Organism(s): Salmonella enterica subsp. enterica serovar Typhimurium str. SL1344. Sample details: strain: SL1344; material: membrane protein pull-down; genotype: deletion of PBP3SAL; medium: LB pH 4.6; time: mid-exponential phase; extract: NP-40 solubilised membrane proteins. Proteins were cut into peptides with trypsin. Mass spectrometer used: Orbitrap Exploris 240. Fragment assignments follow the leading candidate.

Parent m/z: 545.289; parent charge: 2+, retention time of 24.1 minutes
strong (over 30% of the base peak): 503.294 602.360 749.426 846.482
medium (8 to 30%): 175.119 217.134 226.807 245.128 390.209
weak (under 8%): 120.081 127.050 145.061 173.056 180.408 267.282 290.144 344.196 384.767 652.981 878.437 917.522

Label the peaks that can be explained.
175.119 y1 +R; 390.209 y3 +NT; 503.294 y4 +I; 602.360 y5 +V; 749.426 y6 +F; 846.482 y7 +P; 917.522 y8 +A; 173.056 b2 +GD; 145.061 a2; 217.134 internal PF-CO; 245.128 internal PF; 344.196 internal PFV; 120.081 imm F

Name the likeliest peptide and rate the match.
GDAPFVINTR
Estimated confidence: very strong, 99%
Alternatives: -

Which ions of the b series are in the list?
b2.

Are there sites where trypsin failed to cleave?
No missed cleavages.

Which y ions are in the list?
y1, y3, y4, y5, y6, y7 and y8.